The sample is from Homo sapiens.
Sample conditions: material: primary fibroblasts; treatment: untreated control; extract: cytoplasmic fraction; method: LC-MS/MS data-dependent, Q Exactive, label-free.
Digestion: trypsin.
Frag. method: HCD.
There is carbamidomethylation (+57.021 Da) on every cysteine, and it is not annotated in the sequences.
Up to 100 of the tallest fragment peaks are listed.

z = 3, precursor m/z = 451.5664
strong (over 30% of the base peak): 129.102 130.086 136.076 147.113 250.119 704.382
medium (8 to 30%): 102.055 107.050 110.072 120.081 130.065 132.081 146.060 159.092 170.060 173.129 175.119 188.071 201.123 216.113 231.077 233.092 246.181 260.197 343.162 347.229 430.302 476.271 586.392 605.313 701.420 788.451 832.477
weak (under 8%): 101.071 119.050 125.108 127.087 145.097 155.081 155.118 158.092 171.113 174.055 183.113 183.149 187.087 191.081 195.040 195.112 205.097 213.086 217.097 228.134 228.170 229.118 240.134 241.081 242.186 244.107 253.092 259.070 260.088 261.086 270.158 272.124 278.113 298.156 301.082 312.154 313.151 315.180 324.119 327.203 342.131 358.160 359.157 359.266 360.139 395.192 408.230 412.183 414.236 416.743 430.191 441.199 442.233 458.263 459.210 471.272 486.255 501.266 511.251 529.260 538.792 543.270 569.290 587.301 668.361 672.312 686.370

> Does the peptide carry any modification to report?
No reportable modification.

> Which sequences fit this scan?
1) NYGWKVEETVK (99%)

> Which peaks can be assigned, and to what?
102.055 (imm. E), 129.102 (y_1-H2O), 130.086 (y_1-NH3), 136.076 (imm. Y), 147.113 (y_1), 159.092 (imm. W), 228.170 (y_2-H2O), 246.181 (y_2), 250.119 (a_2), 261.086 (b_2-NH3), 278.113 (b_2), 342.131 (int. EET-H2O), 347.229 (y_3), 358.160 (int. VEE), 360.139 (int. EET), 408.230 (y_7-NH3 2+), 416.743 (y_7 2+), 458.263 (y_4-H2O), 459.210 (int. VEET), 471.272 (int. GWKV), 476.271 (y_4), 486.255 (int. KVEE), 501.266 (y_8-NH3 2+), 587.301 (y_5-H2O), 605.313 (y_5), 686.370 (y_6-H2O), 704.382 (y_6), 832.477 (y_7)

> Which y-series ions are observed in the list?
y1, y2, y3, y4, y5, y6 and y7.

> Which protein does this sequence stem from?
Thioredoxin reductase 1, cytoplasmic (TXNRD1, Q16881), residues 235 to 245.

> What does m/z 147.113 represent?
At m/z 147.113: y_1, corresponding to the last residue (K), charge 1+.

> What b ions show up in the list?
b2.